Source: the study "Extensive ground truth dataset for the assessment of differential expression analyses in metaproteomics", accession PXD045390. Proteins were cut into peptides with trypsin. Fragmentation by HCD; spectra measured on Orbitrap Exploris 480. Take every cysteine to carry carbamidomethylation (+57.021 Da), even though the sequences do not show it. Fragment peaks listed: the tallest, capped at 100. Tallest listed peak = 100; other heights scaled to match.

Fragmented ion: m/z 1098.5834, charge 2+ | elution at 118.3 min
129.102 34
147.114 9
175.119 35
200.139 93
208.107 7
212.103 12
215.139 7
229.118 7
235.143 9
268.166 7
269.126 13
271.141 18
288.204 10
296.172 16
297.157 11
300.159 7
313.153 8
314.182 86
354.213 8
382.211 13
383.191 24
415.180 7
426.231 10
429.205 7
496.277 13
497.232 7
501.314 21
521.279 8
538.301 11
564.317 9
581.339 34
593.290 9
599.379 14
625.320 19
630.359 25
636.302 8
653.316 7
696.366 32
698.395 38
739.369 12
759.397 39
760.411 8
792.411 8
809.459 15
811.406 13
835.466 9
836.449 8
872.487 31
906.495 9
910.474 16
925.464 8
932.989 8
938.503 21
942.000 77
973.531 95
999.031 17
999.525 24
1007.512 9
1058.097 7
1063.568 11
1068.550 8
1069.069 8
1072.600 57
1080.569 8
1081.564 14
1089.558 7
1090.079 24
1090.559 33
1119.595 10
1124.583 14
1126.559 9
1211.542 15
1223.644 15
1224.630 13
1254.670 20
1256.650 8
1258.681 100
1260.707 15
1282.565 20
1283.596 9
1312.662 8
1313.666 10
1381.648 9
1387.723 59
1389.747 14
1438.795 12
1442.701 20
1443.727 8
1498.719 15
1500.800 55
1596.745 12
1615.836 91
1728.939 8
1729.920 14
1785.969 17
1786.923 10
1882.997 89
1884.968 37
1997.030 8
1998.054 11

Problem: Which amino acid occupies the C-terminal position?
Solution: R (arginine).

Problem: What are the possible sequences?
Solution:
- AKNPGIDLEWVTLEENVLR (prob. 99%)

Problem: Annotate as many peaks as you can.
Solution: y1 = 175.119; y2 = 288.204; y4 = 501.314; y5 = 630.359; y6 = 759.397; y7 = 872.487; y8 = 973.531; y9 = 1072.600; y10 = 1258.681; y11 = 1387.723; y12 = 1500.800; y13 = 1615.836; y14 = 1728.939; y16 = 1882.997; y16^2 = 942.000; y17 = 1997.030; y17^2 = 999.031; b2 = 200.139; b3 = 314.182; b6 = 581.339; b7 = 696.366; b8 = 809.459; b9 = 938.503; b10 = 1124.583; b11 = 1223.644; y16-H2O^2 = 932.989; b3-H2O = 296.172; b3-NH3 = 297.157; b6-NH3 = 564.317; prec-NH3^2 = 1090.079; int. NP = 212.103; int. TL = 215.139; int. ID = 229.118; int. PGI = 268.166; int. NPG = 269.126; int. NPGI = 382.211; int. PGID = 383.191; int. PGIDL = 496.277; int. PGIDLE = 625.320; y17^2 isotope = 999.525

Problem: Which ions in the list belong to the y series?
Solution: y1, y2, y4, y5, y6, y7, y8, y9, y10, y11, y12, y13, y14, y16 and y17.